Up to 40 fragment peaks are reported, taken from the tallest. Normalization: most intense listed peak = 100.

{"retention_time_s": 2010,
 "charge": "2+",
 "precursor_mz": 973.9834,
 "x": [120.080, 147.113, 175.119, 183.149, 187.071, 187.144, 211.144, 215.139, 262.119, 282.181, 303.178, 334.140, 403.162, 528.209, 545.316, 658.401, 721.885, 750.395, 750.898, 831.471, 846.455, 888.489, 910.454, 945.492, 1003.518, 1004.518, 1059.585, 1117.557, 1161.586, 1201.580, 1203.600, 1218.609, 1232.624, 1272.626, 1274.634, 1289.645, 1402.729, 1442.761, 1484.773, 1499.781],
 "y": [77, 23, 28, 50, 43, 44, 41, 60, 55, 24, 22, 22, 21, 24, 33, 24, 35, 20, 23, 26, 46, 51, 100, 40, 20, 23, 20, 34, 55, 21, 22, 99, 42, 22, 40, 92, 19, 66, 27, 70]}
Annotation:
mz,ion
175.119,y1 +R
303.178,y2 +Q
545.316,y4 +GK(cam)
658.401,y5 +L
888.489,y7 +TE
1003.518,y8 +D
1117.557,y9 +N
1218.609,y10 +T
1289.645,y11 +A
1402.729,y12 +L
1499.781,y13 +P
750.395,y13^2
187.071,b2 +GE
334.140,b3 +F
1201.580,y10-17
1272.626,y11-17
528.209,b5-17
183.149,int(PL-28)
211.144,int(PL)
262.119,int(FN)
282.181,int(PLA)
120.080,imm. F
750.898,y13^2 13C
1004.518,y8 13C
Match: GEFNPLATNDTELGK(cam)QR
Estimated probability: 75%
Alternative assignments: other (25%)
Observed mass: 1945.952 Da

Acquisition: Organism: Prevotella intermedia ATCC 25611 = DSM 20706. The sample: strain: ATCC 25611; medium: brain-heart infusion and tryptic soy broth with hemin, vitamin K and cysteine; time: 24 h growth. The peptides result from digestion with trypsin. For these measurements the instrument was Orbitrap Fusion Lumos.